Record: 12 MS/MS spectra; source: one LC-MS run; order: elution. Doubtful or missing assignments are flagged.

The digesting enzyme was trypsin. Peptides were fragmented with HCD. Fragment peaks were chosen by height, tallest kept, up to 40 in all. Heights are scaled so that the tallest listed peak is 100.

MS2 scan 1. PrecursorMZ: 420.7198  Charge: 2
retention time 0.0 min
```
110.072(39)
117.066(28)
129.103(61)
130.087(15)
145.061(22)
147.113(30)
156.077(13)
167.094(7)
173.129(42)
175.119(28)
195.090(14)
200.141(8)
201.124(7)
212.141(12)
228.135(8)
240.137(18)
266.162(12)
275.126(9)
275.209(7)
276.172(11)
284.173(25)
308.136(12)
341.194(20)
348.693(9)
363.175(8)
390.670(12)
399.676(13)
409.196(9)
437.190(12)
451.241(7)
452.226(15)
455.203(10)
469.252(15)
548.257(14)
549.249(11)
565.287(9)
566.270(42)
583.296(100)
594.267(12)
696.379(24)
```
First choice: GSINQGHK
Probability correct: 98%
Not ruled out: none
Formula: C34H57N13O12
Explained intensity: 75%
Bonds covered: 6 of 7
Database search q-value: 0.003
Neutral mass: 839.425 Da
Peak identities: 110.072 is imm. H, 117.066 is a2, 129.103 is y1-H2O, 130.087 is y1-NH3, 145.061 is b2, 147.113 is y1, 167.094 is internal GH-CO, 173.129 is internal SI-CO, 195.090 is internal GH, 200.141 is internal IN-CO, 201.124 is internal SI, 228.135 is internal IN, 240.137 is b3-H2O, 266.162 is y2-H2O, 284.173 is y2, 341.194 is y3, 348.693 is y6^2, 437.190 is internal NQGH, 451.241 is y4-H2O, 452.226 is y4-NH3, 469.252 is y4, 566.270 is y5-NH3, 583.296 is y5, 696.379 is y6

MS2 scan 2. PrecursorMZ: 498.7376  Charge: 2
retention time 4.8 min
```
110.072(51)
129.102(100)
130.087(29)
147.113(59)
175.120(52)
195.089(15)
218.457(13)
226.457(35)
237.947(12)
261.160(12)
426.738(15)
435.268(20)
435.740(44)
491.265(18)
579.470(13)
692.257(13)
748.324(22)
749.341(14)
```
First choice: unknown
Neutral mass: 995.461 Da

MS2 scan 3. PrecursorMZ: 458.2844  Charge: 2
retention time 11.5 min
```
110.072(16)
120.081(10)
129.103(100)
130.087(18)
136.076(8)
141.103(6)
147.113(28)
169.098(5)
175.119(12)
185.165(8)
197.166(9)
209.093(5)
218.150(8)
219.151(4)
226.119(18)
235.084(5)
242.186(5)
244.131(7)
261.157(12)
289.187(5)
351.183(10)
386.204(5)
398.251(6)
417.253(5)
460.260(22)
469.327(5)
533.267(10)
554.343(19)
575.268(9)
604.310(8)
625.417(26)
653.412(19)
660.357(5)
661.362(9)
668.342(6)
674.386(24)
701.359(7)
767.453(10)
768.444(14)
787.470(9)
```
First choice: KISANIAAK
Probability correct: 90%
Not ruled out: none
Formula: C40H74N12O12
Explained intensity: 38%
Bonds covered: 5 of 8
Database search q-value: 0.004
Neutral mass: 914.554 Da
Peak identities: 129.103 is y1-H2O, 130.087 is y1-NH3, 147.113 is y1, 218.150 is y2, 242.186 is b2, 289.187 is y3, 674.386 is y7, 787.470 is y8
Likely interfering peptide: VIPAGSAGGGK (2+), giving 261.157 is y3, 533.267 is y7, 604.310 is y8, 701.359 is y9

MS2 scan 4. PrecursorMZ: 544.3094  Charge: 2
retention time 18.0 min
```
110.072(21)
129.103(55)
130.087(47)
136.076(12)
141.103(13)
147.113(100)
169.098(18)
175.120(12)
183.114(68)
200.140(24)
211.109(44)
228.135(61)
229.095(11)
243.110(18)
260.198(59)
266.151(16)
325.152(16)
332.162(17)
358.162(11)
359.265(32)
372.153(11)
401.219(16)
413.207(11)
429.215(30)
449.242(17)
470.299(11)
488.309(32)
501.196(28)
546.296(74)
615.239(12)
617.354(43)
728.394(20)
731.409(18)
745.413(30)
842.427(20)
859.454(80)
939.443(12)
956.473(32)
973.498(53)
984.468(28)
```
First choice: IRSEIENVK
Probability correct: 70%
Not ruled out: other (confidence 30%)
Neutral mass: 1086.604 Da
Peak identities: 129.103 is y1-H2O, 130.087 is y1-NH3, 147.113 is y1, 413.207 is b7-NH3^2, 728.394 is b6, 842.427 is b7

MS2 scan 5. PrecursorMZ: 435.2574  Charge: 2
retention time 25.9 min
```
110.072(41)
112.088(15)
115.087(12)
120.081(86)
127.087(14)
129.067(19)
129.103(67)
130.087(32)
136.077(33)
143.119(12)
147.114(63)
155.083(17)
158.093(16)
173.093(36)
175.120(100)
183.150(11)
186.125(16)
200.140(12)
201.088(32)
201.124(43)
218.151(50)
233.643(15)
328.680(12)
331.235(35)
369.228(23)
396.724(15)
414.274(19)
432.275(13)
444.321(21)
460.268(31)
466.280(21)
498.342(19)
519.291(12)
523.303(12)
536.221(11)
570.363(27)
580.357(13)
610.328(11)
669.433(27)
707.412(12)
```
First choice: AEVGVGPLK
Probability correct: 90%
Not ruled out: none
Formula: C39H68N10O12
Explained intensity: 29%
Bonds covered: 5 of 8
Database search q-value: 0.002
Neutral mass: 868.500 Da
Peak identities: 129.103 is y1-H2O, 130.087 is y1-NH3, 147.114 is y1, 173.093 is a2, 201.088 is b2, 414.274 is y4, 570.363 is y6, 610.328 is b7, 669.433 is y7

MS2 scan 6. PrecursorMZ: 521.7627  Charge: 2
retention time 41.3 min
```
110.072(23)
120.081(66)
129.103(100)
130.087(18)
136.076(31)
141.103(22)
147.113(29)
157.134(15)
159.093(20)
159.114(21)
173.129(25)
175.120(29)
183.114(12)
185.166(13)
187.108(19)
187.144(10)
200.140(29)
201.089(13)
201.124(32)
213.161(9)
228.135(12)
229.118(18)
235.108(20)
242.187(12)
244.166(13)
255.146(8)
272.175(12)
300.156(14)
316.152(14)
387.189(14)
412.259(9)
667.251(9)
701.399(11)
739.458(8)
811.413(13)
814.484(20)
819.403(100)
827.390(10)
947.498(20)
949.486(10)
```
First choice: unassigned
Neutral mass: 1041.511 Da

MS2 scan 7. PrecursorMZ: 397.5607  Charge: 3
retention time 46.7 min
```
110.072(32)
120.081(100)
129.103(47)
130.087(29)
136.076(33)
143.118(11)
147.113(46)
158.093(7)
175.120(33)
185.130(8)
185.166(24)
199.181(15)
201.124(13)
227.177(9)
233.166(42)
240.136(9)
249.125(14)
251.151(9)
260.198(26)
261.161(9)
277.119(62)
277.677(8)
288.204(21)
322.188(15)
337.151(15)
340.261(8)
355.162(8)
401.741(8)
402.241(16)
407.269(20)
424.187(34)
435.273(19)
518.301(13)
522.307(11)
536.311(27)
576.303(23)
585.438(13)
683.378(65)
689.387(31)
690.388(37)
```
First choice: ALHLFSSFIR
Probability correct: 85%
Not ruled out: other (confidence 15%)
Formula: C57H87N15O13
Explained intensity: 25%
Bonds covered: 6 of 9
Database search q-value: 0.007
Neutral mass: 1189.660 Da
Peak identities: 110.072 is imm. H, 120.081 is imm. F, 158.093 is y1-NH3, 175.120 is y1, 185.130 is b2, 288.204 is y2, 322.188 is b3, 435.273 is b4, 522.307 is y4

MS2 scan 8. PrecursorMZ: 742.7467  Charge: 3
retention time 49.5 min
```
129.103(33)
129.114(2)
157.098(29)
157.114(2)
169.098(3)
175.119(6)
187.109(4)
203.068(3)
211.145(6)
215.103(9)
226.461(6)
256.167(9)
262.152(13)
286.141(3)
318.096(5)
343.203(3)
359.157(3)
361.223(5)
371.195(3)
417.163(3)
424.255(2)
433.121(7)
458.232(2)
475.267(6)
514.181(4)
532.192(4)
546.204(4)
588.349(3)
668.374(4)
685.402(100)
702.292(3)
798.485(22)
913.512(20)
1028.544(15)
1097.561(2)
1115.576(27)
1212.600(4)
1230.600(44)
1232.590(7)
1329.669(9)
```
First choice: unidentified
Neutral mass: 2225.218 Da

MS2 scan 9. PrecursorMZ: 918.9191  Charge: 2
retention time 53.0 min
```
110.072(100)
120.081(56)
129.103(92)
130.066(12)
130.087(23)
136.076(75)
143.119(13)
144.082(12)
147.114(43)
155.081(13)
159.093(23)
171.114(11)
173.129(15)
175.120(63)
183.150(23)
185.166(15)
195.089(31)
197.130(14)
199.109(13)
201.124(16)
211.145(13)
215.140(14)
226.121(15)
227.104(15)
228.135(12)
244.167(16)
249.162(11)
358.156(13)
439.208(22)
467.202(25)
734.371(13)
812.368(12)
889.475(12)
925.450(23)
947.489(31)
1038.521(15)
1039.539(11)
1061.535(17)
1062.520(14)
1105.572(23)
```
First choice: EMDAESINPGEQIFEK
Probability correct: 55%
Not ruled out: other (confidence 45%)
Neutral mass: 1835.824 Da
Peak identities: 120.081 is imm. F, 129.103 is y1-H2O, 130.087 is y1-NH3, 147.114 is y1, 947.489 is y8, 1061.535 is y9

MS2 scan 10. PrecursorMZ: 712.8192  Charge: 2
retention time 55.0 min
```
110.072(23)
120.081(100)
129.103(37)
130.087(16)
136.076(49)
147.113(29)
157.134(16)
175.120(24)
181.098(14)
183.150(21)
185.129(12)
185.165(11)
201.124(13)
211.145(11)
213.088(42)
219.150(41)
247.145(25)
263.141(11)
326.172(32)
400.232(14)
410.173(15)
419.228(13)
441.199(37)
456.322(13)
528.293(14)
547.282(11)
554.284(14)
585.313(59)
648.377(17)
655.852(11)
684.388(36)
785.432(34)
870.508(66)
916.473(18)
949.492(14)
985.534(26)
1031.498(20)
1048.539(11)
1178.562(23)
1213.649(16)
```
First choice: none found
Neutral mass: 1423.624 Da
Part of the spectrum fits: VFFDMTVGGAPAGR (2+), giving 175.120 is y1, 247.145 is b2, 400.232 is y4, 528.293 is y6, 585.313 is y7, 785.432 is y9, 916.473 is y10, 1031.498 is y11, 1178.562 is y12

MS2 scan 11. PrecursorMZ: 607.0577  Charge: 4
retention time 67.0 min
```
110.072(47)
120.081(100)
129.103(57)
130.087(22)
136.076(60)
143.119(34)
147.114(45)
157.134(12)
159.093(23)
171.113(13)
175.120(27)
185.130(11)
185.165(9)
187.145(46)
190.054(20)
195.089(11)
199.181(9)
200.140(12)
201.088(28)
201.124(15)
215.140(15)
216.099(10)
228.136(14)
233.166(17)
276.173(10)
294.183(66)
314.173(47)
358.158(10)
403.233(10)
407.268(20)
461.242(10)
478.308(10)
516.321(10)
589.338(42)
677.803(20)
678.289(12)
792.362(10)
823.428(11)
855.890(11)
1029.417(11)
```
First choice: unidentified
Neutral mass: 2424.202 Da

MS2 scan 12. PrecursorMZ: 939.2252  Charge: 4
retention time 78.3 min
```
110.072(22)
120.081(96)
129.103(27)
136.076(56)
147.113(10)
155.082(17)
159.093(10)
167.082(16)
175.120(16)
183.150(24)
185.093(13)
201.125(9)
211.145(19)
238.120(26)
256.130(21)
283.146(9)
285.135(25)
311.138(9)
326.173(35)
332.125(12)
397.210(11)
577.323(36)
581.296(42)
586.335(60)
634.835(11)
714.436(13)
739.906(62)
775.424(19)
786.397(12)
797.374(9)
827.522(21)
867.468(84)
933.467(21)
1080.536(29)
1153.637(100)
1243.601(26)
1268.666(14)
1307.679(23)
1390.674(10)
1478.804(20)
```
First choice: unknown
Neutral mass: 3752.872 Da